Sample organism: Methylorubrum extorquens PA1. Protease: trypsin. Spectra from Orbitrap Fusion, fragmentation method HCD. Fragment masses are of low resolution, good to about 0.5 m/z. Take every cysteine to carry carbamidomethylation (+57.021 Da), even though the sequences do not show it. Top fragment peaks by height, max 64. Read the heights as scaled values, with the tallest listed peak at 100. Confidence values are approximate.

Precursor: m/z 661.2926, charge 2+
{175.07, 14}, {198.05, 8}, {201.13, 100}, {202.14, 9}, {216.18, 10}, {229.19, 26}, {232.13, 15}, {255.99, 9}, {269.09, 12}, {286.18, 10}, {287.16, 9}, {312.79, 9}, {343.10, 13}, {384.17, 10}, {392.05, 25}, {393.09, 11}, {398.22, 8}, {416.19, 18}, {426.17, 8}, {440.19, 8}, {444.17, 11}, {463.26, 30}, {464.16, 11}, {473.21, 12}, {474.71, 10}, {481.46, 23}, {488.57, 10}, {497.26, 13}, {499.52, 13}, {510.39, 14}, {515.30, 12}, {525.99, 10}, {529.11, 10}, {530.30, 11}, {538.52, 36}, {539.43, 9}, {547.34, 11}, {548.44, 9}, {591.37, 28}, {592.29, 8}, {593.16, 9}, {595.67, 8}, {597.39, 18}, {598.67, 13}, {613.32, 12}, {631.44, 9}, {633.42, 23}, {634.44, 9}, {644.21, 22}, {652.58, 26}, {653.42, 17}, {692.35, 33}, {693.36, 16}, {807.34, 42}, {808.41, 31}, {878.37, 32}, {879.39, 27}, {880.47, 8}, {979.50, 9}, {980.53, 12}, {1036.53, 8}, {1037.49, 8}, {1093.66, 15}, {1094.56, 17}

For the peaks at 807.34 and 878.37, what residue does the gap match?
With a residue mass of 71.04, alanine (A) matches the gap of 71.03.

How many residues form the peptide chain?
Its length is 13 residues.

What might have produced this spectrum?
1. DLGGTADTQACGR - very high, 99%

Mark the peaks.
a2+ at 201.13 | y7+ at 807.34 | y6+ at 692.35 | y8+ at 878.37 | y4+ at 463.26 | y5+ at 591.37 | p-H2O++ at 652.58 | b2+ at 229.19 | y3+ at 392.05 | a5+ at 416.19 | y6+ iso1 at 693.36 | y2+ at 232.13 | y1+ at 175.07 | b6-H2O+ at 497.26 | b4+ at 343.10 | b6+ at 515.30 | y4+ iso1 at 464.16 | b5+ at 444.17 | y11++ at 547.34 | b3+ at 286.18 | y9+ at 979.50 | y10+ at 1036.53 | b5-H2O+ at 426.17 | y5+ iso1 at 592.29

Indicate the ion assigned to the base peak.
m/z 201.13 is due to a2+, that is, the first 2 residues (DL), charge 1+, minus CO.